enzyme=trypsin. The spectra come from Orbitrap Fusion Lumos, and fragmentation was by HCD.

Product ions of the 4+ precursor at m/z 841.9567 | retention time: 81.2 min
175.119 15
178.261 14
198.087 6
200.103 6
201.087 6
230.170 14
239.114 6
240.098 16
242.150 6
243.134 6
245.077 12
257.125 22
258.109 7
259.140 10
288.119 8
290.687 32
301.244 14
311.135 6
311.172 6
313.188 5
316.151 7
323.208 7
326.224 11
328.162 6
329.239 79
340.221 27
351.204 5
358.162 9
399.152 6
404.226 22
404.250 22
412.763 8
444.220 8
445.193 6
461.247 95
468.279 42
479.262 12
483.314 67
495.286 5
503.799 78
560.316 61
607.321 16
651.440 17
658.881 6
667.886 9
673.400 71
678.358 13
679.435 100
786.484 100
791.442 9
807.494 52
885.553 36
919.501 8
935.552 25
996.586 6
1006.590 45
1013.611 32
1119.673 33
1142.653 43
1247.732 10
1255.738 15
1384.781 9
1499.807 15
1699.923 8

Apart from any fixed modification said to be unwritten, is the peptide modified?
Yes; a TMT 6/10/11-plex tag on the N-terminus.

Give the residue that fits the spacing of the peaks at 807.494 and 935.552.
The gap amounts to 128.058; the matching residue is glutamine (Q) at residue mass 128.059.

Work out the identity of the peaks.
[(175.119, "y1"), (404.226, "y4"), (461.247, "y5"), (560.316, "y6"), (673.400, "y7"), (786.484, "y8"), (885.553, "y9"), (1013.611, "y10"), (1142.653, "y11"), (1255.738, "y12"), (1384.781, "y13"), (1499.807, "y14"), (1699.923, "y16"), (329.239, "b1"), (483.314, "b3"), (679.435, "b5"), (807.494, "b6"), (935.552, "b7"), (1006.590, "b8"), (1119.673, "b9"), (1247.732, "b10"), (259.140, "y2-NH3"), (444.220, "y5-NH3"), (996.586, "y10-NH3"), (301.244, "a1"), (651.440, "a5"), (200.103, "int(QA)"), (201.087, "int(AE)"), (240.098, "int(EQ-H2O)"), (242.150, "int(LQ)"), (243.134, "int(EI)"), (245.077, "int(DE)"), (257.125, "int(QQ)"), (258.109, "int(EQ)"), (288.119, "int(SAE)"), (313.188, "int(QAL)"), (316.151, "int(SLD)"), (328.162, "int(QQA)"), (351.204, "int(PGPV)"), (358.162, "int(LDE)"), (445.193, "int(SLDE)"), (479.262, "int(PGPVQ)"), (607.321, "int(PGPVQQ)"), (230.170, "whole tag")]

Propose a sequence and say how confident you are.
[TMT6plex]-VPGPVQQALQSAEMSLDEIEQVILVGGATR
Confidence in the match: 99%

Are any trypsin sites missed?
Zero.

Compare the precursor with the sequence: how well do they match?
Theoretical m/z 841.9551; mass error +2.0 ppm.

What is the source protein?
Hypoxia up-regulated protein 1 (HYOU1, Q60432), residues 359 to 388 (other genes whose proteins hold it: 1).